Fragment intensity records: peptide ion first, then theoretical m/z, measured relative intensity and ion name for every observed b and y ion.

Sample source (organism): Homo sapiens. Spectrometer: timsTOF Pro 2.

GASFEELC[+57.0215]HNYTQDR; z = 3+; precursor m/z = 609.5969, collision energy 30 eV
216.098 <49> "b3", 418.204 <32> "y3"
519.252 <62> "y4", 547.228 <71> "y8++"
603.770 <62> "y9++", 621.251 <25> "b6"
668.291 <53> "y10++", 682.315 <19> "y5"
732.812 <96> "y11++", 796.358 <42> "y6"
806.346 <88> "y12++", 849.862 <65> "y13++"
933.417 <100> "y7", 1093.448 <23> "y8"
1206.532 <26> "y9"

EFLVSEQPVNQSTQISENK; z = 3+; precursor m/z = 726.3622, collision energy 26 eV
277.118 <71> "b2", 390.202 <79> "b3"
801.392 <79> "y14++", 894.442 <74> "y16++"
950.984 <100> "y17++"

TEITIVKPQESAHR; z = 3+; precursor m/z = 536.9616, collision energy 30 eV
344.182 <84> "b3", 393.242 <32> "b7++"
412.704 <32> "y7++", 470.247 <33> "y4"
476.752 <36> "y8++", 526.286 <32> "y9++"
582.828 <29> "y10++", 599.290 <35> "y5"
633.352 <91> "y11++", 689.894 <20> "y12++"
727.348 <26> "y6", 824.401 <100> "y7"
952.496 <21> "y8", 1051.564 <26> "y9"
1164.648 <18> "y10"

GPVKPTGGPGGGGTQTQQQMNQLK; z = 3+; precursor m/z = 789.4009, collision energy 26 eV
388.255 <58> "y3", 502.298 <100> "y4"
559.785 <93> "y9++", 633.339 <83> "y5"
694.388 <58> "b8", 759.870 <80> "y14++"
803.403 <86> "b18++", 836.907 <64> "y16++"
905.484 <48> "b11", 1017.515 <50> "y8"
1054.003 <64> "b22++", 1110.545 <56> "b23++"
1118.562 <42> "y9"

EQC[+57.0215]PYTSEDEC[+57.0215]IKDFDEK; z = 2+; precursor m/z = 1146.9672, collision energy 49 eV
276.155 <99> "y2", 515.192 <11> "b4"
678.255 <35> "b5", 781.373 <91> "y6"
866.335 <100> "b7", 1183.530 <95> "y9"

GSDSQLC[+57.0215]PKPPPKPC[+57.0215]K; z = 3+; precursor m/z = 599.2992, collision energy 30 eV
307.143 <31> "y2", 347.120 <31> "b4"
404.196 <21> "y3", 412.228 <45> "y7++"
524.802 <15> "y9++", 532.291 <40> "y4"
604.818 <23> "y10++", 629.344 <18> "y5"
661.360 <100> "y11++", 725.389 <40> "y12++"
726.397 <59> "y6", 748.293 <30> "b7"
768.905 <16> "y13++", 823.449 <35> "y7"
826.418 <34> "y14++", 1048.597 <22> "y9"

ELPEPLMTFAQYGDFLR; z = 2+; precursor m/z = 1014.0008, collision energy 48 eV
435.271 <49> "y3", 469.229 <100> "b4"
550.298 <91> "y4", 607.320 <41> "y5"
770.383 <74> "y6", 898.442 <31> "y7"
911.454 <39> "b8", 969.479 <52> "y8"
1116.547 <33> "y9", 1217.595 <66> "y10"
1558.772 <20> "y13"

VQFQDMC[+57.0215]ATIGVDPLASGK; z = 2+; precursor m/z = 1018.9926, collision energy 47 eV
228.134 <47> "b2", 291.166 <76> "y3"
362.203 <26> "y4", 375.203 <68> "b3"
503.261 <44> "b4", 572.340 <100> "y6"
618.288 <52> "b5", 687.367 <27> "y7"
749.329 <35> "b6", 786.436 <33> "y8"
843.457 <79> "y9", 909.359 <20> "b7"
956.541 <52> "y10", 1057.589 <76> "y11"
1128.626 <25> "y12", 1194.528 <42> "b10"
1288.657 <40> "y13", 1350.618 <16> "b12"